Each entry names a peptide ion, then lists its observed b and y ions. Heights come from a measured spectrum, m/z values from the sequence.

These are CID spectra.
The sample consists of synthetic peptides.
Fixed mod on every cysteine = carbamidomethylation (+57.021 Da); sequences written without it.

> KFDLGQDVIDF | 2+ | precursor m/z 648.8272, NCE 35
276.171 ... 20 b2
281.113 ... 539 y2
281.155 ... 539 b5^2
345.184 ... 5 b6^2
391.198 ... 55 b3
394.197 ... 145 y3
402.698 ... 8 b7^2
452.232 ... 63 b8^2
493.266 ... 24 y4
504.282 ... 123 b4
508.774 ... 80 b9^2
561.303 ... 37 b5
566.288 ... 595 b10^2
608.293 ... 69 y5
689.362 ... 154 b6
736.351 ... 13 y6
793.373 ... 71 y7
804.389 ... 82 b7
903.457 ... 527 b8
906.457 ... 39 y8
1016.541 ... 999 b9
1021.484 ... 14 y9
1131.568 ... 266 b10
1168.552 ... 1 y10

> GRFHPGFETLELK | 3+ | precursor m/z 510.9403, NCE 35
147.113 ... 11 y1
181.103 ... 2 b3^2
195.123 ... 2 y3^2
214.130 ... 8 b2
249.632 ... 22 b4^2
251.665 ... 4 y4^2
260.197 ... 229 y2
298.159 ... 14 b5^2
302.189 ... 25 y5^2
326.669 ... 75 b6^2
361.198 ... 8 b3
389.239 ... 17 y3
400.204 ... 43 b7^2
440.245 ... 12 y7^2
464.725 ... 88 b8^2
498.257 ... 999 b4
502.324 ... 88 y4
515.249 ... 18 b9^2
517.282 ... 90 y9^2
571.791 ... 59 b10^2
595.310 ... 8 b5
603.371 ... 119 y5
636.312 ... 835 b11^2
652.331 ... 14 b6
659.346 ... 9 y11^2
692.854 ... 61 b12^2
732.414 ... 92 y6
799.400 ... 13 b7
879.482 ... 104 y7
928.442 ... 9 b8
936.504 ... 100 y8
1029.490 ... 2 b9
1033.556 ... 21 y9
1142.574 ... 1 b10
1271.617 ... 1 b11

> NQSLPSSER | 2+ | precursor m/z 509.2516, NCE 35
175.119 ... 9 y1
239.616 ... 1 y4^2
243.109 ... 263 b2
288.143 ... 10 y5^2
304.162 ... 7 y2
330.141 ... 58 b3
344.685 ... 2 y6^2
388.201 ... 2 y7^2
391.194 ... 20 y3
443.225 ... 146 b4
452.230 ... 35 y8^2
478.226 ... 42 y4
540.278 ... 4 b5
575.278 ... 999 y5
627.310 ... 3 b6
688.362 ... 168 y6
714.342 ... 4 b7
775.394 ... 707 y7
843.384 ... 6 b8
903.453 ... 1 y8

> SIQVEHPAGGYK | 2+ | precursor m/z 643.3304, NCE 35
201.123 ... 101 b2
310.176 ... 46 y2
329.182 ... 391 b3
365.188 ... 31 y7^2
367.198 ... 35 y3
396.206 ... 4 b7^2
424.219 ... 153 y4
428.250 ... 171 b4
429.709 ... 53 y8^2
460.235 ... 4 b9^2
479.243 ... 64 y9^2
495.256 ... 110 y5
543.272 ... 637 y10^2
557.293 ... 143 b5
570.278 ... 11 b11^2
592.309 ... 999 y6
599.814 ... 64 y11^2
694.352 ... 470 b6
729.368 ... 836 y7
791.405 ... 22 b7
858.410 ... 913 y8
862.442 ... 99 b8
919.463 ... 53 b9
957.479 ... 836 y9
976.485 ... 61 b10
1085.537 ... 270 y10
1139.548 ... 140 b11

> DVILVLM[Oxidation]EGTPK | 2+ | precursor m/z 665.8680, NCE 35
215.103 ... 29 b2
244.166 ... 379 y2
328.187 ... 82 b3
339.660 ... 2 y6^2
345.213 ... 644 y3
396.202 ... 2 y7^2
402.235 ... 40 y4
441.271 ... 131 b4
502.278 ... 10 y9^2
531.277 ... 78 y5
540.339 ... 193 b5
558.820 ... 163 y10^2
608.354 ... 4 y11^2
653.423 ... 133 b6
678.313 ... 129 y6
791.397 ... 324 y7
800.459 ... 102 b7
890.465 ... 182 y8
929.501 ... 67 b8
986.523 ... 999 b9
1003.549 ... 151 y9
1087.570 ... 993 b10
1116.633 ... 27 y10
1184.623 ... 7 b11

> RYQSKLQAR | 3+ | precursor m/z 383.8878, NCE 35
175.119 ... 205 y1
187.611 ... 7 y3^2
224.619 ... 33 b3^2
244.153 ... 129 y4^2
246.156 ... 220 y2
268.135 ... 15 b4^2
308.200 ... 54 y5^2
320.172 ... 99 b2
332.182 ... 147 b5^2
351.716 ... 79 y6^2
374.215 ... 872 y3
388.724 ... 39 b6^2
415.746 ... 32 y7^2
448.230 ... 268 b3
487.299 ... 999 y4
488.272 ... 261 b8^2
497.277 ... 133 y8^2
535.262 ... 326 b4
615.394 ... 38 y5
663.357 ... 194 b5
702.426 ... 29 y6
776.441 ... 7 b6
830.484 ... 8 y7
993.548 ... 1 y8

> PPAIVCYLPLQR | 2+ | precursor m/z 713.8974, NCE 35
266.150 ... 137 b3
303.178 ... 13 y2
379.234 ... 356 b4
395.235 ... 13 y6^2
416.262 ... 24 y3
475.250 ... 25 y7^2
478.302 ... 270 b5
513.314 ... 832 y4
524.784 ... 18 y8^2
581.326 ... 29 y9^2
626.398 ... 290 y5
638.333 ... 150 b6
665.371 ... 534 y11^2
789.462 ... 427 y6
801.396 ... 100 b7
914.480 ... 372 b8
949.492 ... 999 y7
1011.533 ... 17 b9
1048.561 ... 840 y8
1124.617 ... 43 b10
1161.645 ... 208 y9
1232.682 ... 196 y10
1252.676 ... 56 b11
1329.735 ... 113 y11

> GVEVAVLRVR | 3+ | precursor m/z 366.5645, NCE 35
157.097 ... 91 b2
175.119 ... 3 y1
215.648 ... 1 y3^2
272.190 ... 7 y4^2
274.187 ... 2 y2
286.140 ... 17 b3
321.724 ... 13 y5^2
357.243 ... 51 y6^2
385.208 ... 8 b4
406.777 ... 116 y7^2
430.288 ... 1 y3
456.245 ... 5 b5
462.287 ... 19 b9^2
471.298 ... 999 y8^2
520.832 ... 1 y9^2
555.314 ... 1 b6
642.441 ... 1 y5

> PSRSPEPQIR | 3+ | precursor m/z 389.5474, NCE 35
171.100 ... 6 b3^2
175.119 ... 31 y1
185.092 ... 19 b2
214.616 ... 20 b4^2
257.161 ... 524 y4^2
263.143 ... 53 b5^2
288.203 ... 62 y2
327.664 ... 999 b6^2
341.193 ... 19 b3
370.208 ... 34 y6^2
376.190 ... 82 b7^2
413.725 ... 6 y7^2
416.262 ... 98 y3
428.225 ... 41 b4
440.220 ... 45 b8^2
491.775 ... 62 y8^2
513.314 ... 868 y4
525.278 ... 10 b5
535.291 ... 698 y9^2
642.357 ... 12 y5
654.321 ... 234 b6
739.410 ... 8 y6
751.373 ... 2 b7
826.442 ... 3 y7
879.432 ... 3 b8

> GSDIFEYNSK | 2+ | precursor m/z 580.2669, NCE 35
234.145 ... 17 y2
260.088 ... 87 b3
348.188 ... 81 y3
373.172 ... 243 b4
394.185 ... 3 y6^2
450.727 ... 5 y7^2
508.240 ... 38 y8^2
511.251 ... 191 y4
520.240 ... 149 b5
551.756 ... 7 y9^2
640.294 ... 281 y5
649.283 ... 117 b6
787.362 ... 999 y6
812.346 ... 71 b7
900.446 ... 67 y7
926.389 ... 31 b8
1013.421 ... 18 b9
1015.473 ... 47 y8

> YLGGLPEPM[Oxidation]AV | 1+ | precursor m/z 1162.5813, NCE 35
334.176 ... 2 b3
336.159 ... 6 y3
391.198 ... 7 b4
433.212 ... 584 y4
504.282 ... 62 b5
562.254 ... 6 y5
601.334 ... 11 b6
659.307 ... 999 y6
730.377 ... 275 b7
772.391 ... 58 y7
827.430 ... 5 b8
829.412 ... 36 y8
886.434 ... 168 y9
974.465 ... 73 b9
999.518 ... 14 y10
1045.502 ... 192 b10

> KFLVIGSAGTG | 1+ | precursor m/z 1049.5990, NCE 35
305.146 ... 3 y4
389.255 ... 23 b3
392.178 ... 6 y5
449.199 ... 13 y6
488.323 ... 100 b4
562.283 ... 121 y7
601.407 ... 440 b5
658.429 ... 172 b6
661.352 ... 78 y8
745.461 ... 267 b7
774.436 ... 54 y9
816.498 ... 987 b8
873.519 ... 440 b9
921.504 ... 52 y10
974.567 ... 999 b10